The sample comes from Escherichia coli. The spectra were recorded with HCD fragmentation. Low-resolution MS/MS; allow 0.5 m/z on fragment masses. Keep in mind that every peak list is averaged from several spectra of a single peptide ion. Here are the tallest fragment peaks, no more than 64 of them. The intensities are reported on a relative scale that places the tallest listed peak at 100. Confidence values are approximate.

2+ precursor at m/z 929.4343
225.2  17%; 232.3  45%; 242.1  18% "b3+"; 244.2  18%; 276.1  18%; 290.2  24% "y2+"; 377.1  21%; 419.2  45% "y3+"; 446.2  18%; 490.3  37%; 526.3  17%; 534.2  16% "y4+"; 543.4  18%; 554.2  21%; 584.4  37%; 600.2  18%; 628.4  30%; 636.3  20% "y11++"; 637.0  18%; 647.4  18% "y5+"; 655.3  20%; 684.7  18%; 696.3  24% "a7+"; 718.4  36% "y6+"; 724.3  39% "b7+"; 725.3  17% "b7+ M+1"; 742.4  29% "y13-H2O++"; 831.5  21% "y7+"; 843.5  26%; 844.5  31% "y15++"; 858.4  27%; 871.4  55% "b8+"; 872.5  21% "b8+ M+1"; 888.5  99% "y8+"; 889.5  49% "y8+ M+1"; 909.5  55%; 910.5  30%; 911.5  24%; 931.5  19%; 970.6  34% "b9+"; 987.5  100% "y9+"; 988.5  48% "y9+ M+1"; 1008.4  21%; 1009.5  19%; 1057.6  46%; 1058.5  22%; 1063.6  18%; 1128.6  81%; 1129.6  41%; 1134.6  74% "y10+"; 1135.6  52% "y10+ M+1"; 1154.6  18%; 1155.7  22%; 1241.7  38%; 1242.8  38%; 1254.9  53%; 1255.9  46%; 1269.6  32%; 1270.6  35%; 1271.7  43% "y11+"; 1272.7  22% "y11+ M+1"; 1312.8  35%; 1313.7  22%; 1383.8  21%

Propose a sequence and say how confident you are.
GLADDDHFVGLAIDEDR
How sure: 99%

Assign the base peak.
The peak at m/z 987.5 is y9+: the last 9 residues (VGLAIDEDR), charge 1+.